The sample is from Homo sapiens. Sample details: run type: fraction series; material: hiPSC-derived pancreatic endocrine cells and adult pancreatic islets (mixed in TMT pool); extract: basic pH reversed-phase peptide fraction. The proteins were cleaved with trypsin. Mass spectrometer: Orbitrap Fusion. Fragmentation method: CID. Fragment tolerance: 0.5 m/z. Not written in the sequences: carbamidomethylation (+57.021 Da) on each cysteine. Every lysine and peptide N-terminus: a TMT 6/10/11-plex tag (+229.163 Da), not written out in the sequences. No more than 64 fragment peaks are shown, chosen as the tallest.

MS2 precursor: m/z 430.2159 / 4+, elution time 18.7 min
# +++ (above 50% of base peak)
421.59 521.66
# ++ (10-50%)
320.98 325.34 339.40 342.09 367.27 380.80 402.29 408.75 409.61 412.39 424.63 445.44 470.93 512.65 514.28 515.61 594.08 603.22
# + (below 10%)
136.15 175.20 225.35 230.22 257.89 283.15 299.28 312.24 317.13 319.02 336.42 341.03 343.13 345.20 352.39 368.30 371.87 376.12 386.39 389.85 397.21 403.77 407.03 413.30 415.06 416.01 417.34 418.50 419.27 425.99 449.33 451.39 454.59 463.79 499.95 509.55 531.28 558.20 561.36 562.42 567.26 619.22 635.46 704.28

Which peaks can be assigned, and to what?
175.20  y1 +R
312.24  y2 +H
449.33  y3 +H
397.21  y6^2+ +TNE
470.93  y7^2+ +F
521.66  y8^2+ +T
603.22  y9^2+ +Y
367.27  b1 +H
514.28  b2 +F
635.46  b8^2+
515.61  b10^3+ +HH
339.40  b3^2+ or a1
425.99  prec-18^4+
136.15  immonium Y
368.30  b1 isotope

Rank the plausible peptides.
1. HFYTFTNEHHR, 99%

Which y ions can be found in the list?
y1, y2, y3, y6, y7, y8 and y9.

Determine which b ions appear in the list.
b1, b2, b8 and b10.

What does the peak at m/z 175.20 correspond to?
m/z 175.20 is identified as y1, representing the last residue (R), charge 1+.